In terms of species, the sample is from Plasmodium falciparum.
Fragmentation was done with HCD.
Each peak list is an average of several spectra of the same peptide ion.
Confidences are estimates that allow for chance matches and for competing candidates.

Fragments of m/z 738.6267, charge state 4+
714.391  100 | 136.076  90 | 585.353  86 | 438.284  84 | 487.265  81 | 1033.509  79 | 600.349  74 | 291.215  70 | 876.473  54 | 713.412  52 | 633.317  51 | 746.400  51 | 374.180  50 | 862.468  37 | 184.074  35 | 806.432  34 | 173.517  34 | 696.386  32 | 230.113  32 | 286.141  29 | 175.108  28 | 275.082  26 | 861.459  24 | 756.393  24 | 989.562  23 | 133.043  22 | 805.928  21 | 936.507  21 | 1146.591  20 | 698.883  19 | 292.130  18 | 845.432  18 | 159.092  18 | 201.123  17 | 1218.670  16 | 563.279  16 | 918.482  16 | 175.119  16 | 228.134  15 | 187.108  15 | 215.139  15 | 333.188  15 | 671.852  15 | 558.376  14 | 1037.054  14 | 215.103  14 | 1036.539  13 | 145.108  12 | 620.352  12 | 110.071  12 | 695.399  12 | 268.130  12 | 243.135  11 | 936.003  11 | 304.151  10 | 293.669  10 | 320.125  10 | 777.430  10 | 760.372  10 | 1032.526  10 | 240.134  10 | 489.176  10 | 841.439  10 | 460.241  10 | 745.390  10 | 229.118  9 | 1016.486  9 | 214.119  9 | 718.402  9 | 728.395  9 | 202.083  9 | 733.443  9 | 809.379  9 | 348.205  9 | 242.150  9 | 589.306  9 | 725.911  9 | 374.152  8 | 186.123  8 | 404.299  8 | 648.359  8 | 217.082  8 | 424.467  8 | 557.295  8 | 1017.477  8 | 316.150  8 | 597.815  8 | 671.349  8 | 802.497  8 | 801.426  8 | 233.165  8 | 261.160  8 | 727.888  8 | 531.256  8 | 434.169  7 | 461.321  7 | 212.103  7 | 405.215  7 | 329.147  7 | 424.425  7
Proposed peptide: [iTRAQ4plex]-NDIINFGDIC[Carbamidomethyl]NVDVTQLYQFFK[iTRAQ4plex] (firm, 99%)
Formula: C129[13C]6H203N31[15N]2O39S | Monoisotopic mass: 2950.4779 Da | Bond coverage: 15 of 21
Fragment ions: 133.04 -> imm C(cam); 136.08 -> imm Y; 145.11 -> cleaved tag; 186.12 -> int(NV-CO); 187.11 -> int(VD-CO); 201.12 -> int(VT); 212.10 -> int(TQ-H2O); 214.12 -> int(NV); 215.10 -> int(VD); 228.13 -> int(IN); 229.12 -> int(DI); 230.11 -> int(TQ); 242.15 -> int(QL); 275.08 -> int(C[Carbamidomethyl]N); 286.14 -> int(GDI); 291.22 -> y1; 292.13 -> int(YQ); 316.15 -> int(DVT); 320.13 -> int(FGD); 329.15 -> int(NVD); 374.15 -> int(C[Carbamidomethyl]NV); 374.18 -> b2; 405.22 -> int(QLY); 434.17 -> int(NFGD); 438.28 -> y2; 487.27 -> b3; 489.18 -> int(C[Carbamidomethyl]NVD); 585.35 -> y3; 600.35 -> b4; 695.40 -> y4-H2O; 696.39 -> b5-H2O; 713.41 -> y4; 714.39 -> b5; 861.46 -> b6; 876.47 -> y5; 918.48 -> b7; 989.56 -> y6; 1016.49 -> b8-NH3; 1017.48 -> b8-NH3 M+1; 1033.51 -> b8; 1146.59 -> b9; 1218.67 -> y8